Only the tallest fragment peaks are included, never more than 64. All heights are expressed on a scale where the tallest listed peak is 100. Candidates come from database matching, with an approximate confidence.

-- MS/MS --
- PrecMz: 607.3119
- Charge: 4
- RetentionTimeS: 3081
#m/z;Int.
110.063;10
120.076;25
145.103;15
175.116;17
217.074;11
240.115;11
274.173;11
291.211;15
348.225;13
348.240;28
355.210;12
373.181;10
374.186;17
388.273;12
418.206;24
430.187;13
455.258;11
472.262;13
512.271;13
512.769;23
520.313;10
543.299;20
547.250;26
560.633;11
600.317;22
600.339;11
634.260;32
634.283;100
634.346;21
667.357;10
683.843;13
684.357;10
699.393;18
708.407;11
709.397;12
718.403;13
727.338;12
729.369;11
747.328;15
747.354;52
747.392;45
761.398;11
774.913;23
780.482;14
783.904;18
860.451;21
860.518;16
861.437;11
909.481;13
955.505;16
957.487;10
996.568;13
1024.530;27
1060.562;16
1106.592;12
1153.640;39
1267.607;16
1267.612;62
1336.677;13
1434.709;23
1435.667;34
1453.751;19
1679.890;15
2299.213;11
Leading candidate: (itraq4)-K(itraq4)YEAEDQDVSLLLSEQDR (near certain)
PTMs: an iTRAQ 4-plex tag on the N-terminus and an iTRAQ 4-plex tag on K1
Molecular formula: C98[13C]6H168N26[15N]2O38
Cleavages seen: 11 of 17
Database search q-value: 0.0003
Residues the ladder does not order: K1-E3, A4-E5, Q7-D8, S10-L11, Q16-D17
Explained peaks: 175.116: y1 | 418.206: y3 | 547.250: y4 | 634.283: y5 | 747.354: y6 | 374.186: y6++ | 860.451: y7 | 1060.562: y9 | 355.210: b3++ | 909.481: b5 | 455.258: b5++ | 1024.530: b6 | 512.769: b6++ | 1267.607: b8 | 683.843: b9++ | 783.904: b11++ | 1679.890: b12 | 955.505: y8-H2O | 1435.667: b10-H2O

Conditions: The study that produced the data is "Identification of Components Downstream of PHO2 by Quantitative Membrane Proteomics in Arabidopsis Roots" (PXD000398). Species sampled: Arabidopsis thaliana. Sample details: material: root; fraction: SCX fraction 48. The proteins were cleaved with trypsin. Acquisition was done on TripleTOF 5600.